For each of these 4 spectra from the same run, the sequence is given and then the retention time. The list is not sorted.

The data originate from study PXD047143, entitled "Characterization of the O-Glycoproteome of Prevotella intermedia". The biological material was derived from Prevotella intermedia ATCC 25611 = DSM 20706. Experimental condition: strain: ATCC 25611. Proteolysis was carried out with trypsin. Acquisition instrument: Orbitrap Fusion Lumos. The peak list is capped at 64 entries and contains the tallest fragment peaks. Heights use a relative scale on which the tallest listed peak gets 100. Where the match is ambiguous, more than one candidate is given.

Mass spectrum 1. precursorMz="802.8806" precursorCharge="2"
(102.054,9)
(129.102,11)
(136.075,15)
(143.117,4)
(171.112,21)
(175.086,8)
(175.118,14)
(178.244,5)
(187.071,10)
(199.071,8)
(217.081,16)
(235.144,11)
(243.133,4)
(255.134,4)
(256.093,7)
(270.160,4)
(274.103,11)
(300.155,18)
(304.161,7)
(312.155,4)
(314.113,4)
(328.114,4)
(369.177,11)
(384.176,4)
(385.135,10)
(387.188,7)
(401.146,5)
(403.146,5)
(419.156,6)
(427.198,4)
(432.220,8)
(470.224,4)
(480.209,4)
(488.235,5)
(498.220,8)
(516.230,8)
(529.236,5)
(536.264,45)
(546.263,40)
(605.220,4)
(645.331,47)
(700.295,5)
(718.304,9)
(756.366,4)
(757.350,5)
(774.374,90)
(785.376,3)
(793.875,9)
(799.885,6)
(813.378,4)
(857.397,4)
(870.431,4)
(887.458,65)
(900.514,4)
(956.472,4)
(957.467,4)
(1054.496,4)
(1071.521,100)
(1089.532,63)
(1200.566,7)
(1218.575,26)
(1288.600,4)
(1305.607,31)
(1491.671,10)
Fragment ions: immonium E at 102.05; a_2 at 143.12; b_2 at 171.11; y_1 at 175.12; int. GE at 187.07; int. ES-H2O at 199.07; int. ES at 217.08; int. LE at 243.13; int. GES-H2O at 256.09; int. GES at 274.10; b_3 at 300.16; y_2 at 304.16; b_4-H2O at 369.18; b_4 at 387.19; int. SEW[Oxidation]-H2O at 401.15; int. GESE at 403.15; int. SEW[Oxidation] at 419.16; y_3 at 432.22; a_5 at 488.24; b_5-H2O at 498.22; b_5 at 516.23; y_4-NH3 at 529.24; y_8-H2O++ at 536.26; y_4 at 546.26; y_5 at 645.33; b_6-H2O at 700.30; b_6 at 718.30; y_6-H2O at 756.37; y_6-NH3 at 757.35; y_6 at 774.37; precursor-H2O++ at 793.88; b_7-H2O at 813.38; y_7-NH3 at 870.43; y_7 at 887.46; y_8-H2O at 1071.52; y_8 at 1089.53; y_9-H2O at 1200.57; y_9 at 1218.58; y_10 at 1305.61; y_12 at 1491.67
Potential peptides:
1. LGESEW[Oxidation]LEVNQER (fairly confident, 90%)
Retention time: 38.5 min

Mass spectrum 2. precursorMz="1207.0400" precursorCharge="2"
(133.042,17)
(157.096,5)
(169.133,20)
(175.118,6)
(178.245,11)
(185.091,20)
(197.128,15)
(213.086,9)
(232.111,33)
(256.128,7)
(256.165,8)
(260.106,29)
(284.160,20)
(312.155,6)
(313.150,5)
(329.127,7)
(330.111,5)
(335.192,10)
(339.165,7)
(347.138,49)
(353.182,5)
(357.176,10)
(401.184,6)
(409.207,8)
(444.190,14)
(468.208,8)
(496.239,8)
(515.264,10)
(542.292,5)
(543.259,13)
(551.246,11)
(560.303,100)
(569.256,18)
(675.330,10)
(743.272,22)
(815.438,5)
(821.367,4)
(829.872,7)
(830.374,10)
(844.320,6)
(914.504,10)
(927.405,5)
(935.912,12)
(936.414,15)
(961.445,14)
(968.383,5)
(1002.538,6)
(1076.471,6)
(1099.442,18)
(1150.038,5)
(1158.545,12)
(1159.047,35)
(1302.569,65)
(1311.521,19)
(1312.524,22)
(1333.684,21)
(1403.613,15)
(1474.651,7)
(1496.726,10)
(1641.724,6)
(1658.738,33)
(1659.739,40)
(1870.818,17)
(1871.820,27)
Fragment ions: a_1 at 133.04; int. SP-CO at 157.10; int. PV-CO at 169.13; int. SP at 185.09; int. PV at 197.13; int. PD at 213.09; a_2 at 232.11; int. PSA at 256.13; b_2 at 260.11; int. VSP at 284.16; int. VPD at 312.16; int. PQS at 313.15; b_3-H2O at 329.13; y_3 at 335.19; b_3 at 347.14; int. PSAT at 357.18; int. PVPD at 409.21; b_4 at 444.19; int. PDPSA at 468.21; a_5 at 515.26; y_5-H2O at 542.29; b_5 at 543.26; y_5 at 560.30; int. PDPSAT at 569.26; y_6 at 675.33; int. PEDE[Methyl]E[Methyl]D at 743.27; y_15-NH3++ at 821.37; y_15++ at 829.87; y_15++ iso1 at 830.37; y_17-NH3++ at 927.41; y_17++ at 935.91; y_17++ iso1 at 936.41; y_8 at 961.45; y_9 at 1076.47; y_11 at 1302.57; y_12 at 1403.61; y_13 at 1474.65; y_15-NH3 at 1641.72; y_15 at 1658.74; y_15 iso1 at 1659.74; y_17 at 1870.82; y_17 iso1 at 1871.82
Potential peptides:
1. C[Carbamidomethyl]VSPVPDPSATPEDE[Methyl]E[Methyl]DPQSTK (fairly confident, 85%)
Retention time: 39.3 min

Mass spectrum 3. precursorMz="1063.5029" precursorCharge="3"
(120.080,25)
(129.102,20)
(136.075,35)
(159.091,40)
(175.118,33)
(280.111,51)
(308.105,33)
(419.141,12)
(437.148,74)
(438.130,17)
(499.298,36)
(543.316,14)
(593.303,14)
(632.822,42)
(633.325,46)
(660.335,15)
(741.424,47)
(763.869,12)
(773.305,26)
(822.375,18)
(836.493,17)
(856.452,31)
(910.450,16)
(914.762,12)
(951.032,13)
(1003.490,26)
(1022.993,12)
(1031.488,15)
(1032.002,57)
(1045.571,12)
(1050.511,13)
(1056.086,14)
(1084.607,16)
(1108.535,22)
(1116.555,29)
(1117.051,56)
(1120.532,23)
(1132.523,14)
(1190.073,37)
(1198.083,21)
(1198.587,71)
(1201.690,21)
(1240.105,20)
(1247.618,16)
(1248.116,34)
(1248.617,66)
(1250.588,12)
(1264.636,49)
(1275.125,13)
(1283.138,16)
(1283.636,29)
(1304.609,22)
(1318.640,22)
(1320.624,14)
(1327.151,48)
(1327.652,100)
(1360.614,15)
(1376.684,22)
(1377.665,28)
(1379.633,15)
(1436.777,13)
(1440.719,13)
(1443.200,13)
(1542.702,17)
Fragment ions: immonium F at 120.08; immonium Y at 136.08; immonium W at 159.09; y_1 at 175.12; a_2 at 280.11; b_2 at 308.11; b_3-H2O at 419.14; b_3 at 437.15; y_4 at 499.30; y_10++ at 632.82; y_10++ iso1 at 633.33; y_6 at 741.42; y_12++ at 763.87; y_7 at 856.45; y_15++ at 910.45; y_16++ at 1003.49; y_17-H2O++ at 1022.99; y_17++ at 1032.00; y_19++ at 1117.05; y_20-NH3++ at 1190.07; y_20++ at 1198.59; y_10-NH3 at 1247.62; y_21++ at 1248.12; y_21++ iso1 at 1248.62; y_10 at 1264.64; y_22-NH3++ at 1275.13; y_22++ at 1283.64; y_23-NH3++ at 1318.64; y_23++ at 1327.15; y_23++ iso1 at 1327.65; y_24++ at 1376.68
Potential peptides:
1. C[Carbamidomethyl]FEVSAVYGLGWGHVFN[Deamidated]HRDDLEPINR (confident, 99%)
Retention time: 48.1 min

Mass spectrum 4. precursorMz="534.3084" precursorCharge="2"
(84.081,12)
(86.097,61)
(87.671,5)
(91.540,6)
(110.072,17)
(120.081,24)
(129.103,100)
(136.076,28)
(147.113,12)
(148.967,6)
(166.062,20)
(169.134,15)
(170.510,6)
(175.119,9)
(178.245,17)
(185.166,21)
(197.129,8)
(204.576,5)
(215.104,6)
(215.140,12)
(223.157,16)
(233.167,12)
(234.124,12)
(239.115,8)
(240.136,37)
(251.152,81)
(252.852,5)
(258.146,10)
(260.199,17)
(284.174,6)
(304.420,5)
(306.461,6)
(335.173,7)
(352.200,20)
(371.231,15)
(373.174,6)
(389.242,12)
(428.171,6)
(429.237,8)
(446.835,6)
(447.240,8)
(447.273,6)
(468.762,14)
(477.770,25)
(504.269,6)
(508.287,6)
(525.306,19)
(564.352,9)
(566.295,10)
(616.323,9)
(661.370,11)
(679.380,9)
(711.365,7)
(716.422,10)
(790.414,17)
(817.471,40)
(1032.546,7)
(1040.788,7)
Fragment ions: immonium K-NH3 at 84.08; immonium L/I at 86.10; immonium H at 110.07; int. TL-H2O at 197.13; int. VD at 215.10; int. TL at 215.14; a_2 at 223.16; int. HT at 239.12; int. EK-H2O at 240.14; b_2 at 251.15; int. EK at 258.15; y_2 at 260.20; b_3 at 352.20; y_3-H2O at 371.23; int. DEK at 373.17; y_3 at 389.24; int. TLVD at 429.24; b_4-H2O at 447.27; b_8++ at 468.76; y_8++ at 477.77; y_4 at 504.27; precursor-H2O++ at 525.31; b_5 at 564.35; b_6-H2O at 661.37; b_6 at 679.38; y_6 at 716.42; b_7-H2O at 790.41; y_7 at 817.47
Potential peptides:
1. LHTLVDEKL (confident, 99%)
Retention time: 31.1 min